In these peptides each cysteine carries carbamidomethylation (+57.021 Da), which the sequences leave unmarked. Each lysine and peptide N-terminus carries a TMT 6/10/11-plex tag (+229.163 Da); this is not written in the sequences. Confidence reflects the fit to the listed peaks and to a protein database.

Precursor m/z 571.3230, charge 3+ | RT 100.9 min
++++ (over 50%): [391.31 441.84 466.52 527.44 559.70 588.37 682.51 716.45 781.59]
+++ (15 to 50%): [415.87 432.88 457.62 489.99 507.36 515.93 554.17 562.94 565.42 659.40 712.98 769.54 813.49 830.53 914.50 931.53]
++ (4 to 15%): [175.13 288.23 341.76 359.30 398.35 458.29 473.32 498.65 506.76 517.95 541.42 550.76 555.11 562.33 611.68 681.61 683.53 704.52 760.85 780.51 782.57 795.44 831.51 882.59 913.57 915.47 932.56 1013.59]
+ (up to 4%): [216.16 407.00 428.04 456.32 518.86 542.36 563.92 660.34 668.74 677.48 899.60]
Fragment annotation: 175.13 (y1) | 288.23 (y2) | 341.76 (b4 2+) | 359.30 (y3 or b1) | 391.31 (b5 2+) | 415.87 (y8 2+) | 441.84 (b6 2+) | 466.52 (y9 2+) | 473.32 (y4) | 489.99 (b7-H2O 2+) | 515.93 (y10 2+) | 527.44 (b8 2+) | 541.42 (a3) | 554.17 (b9-H2O 2+) | 562.94 (b9 2+) | 565.42 (precursor-H2O 3+) | 588.37 (y5) | 659.40 (y6) | 660.34 (y6 isotope) | 682.51 (b4) | 683.53 (b4 isotope) | 712.98 (b12 2+) | 716.45 (y7) | 769.54 (b13 2+) | 781.59 (b5) | 782.57 (b5 isotope) | 813.49 (y8-NH3) | 830.53 (y8) | 831.51 (y8 isotope) | 882.59 (b6) | 913.57 (y9-H2O) | 931.53 (y9) | 932.56 (y9 isotope) | 1013.59 (y10-NH3)
Proposed sequence: EPLLVTNGADNALR
Reliability: 99%
Modified residues: only the fixed ones
Error: +0.3 ppm
Explained intensity: 74%
Protein's organism: Homo sapiens

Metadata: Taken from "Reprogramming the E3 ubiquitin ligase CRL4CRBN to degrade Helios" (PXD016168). The sample originates from Homo sapiens. Sample conditions: run type: fraction series; strain: Jurkat; material: cells; health: T-cell acute lymphoblastic leukemia cell line; time: 4 hours; tmt channels: vehicle (DMSO) x3, ALV1 1 µM, ALV2 1 µM; fraction: 14. Protein digestion was performed with trypsin. Spectra were acquired by CID fragmentation; the instrument was Orbitrap Fusion Lumos. MS2 resolution: low (0.5 m/z tolerance).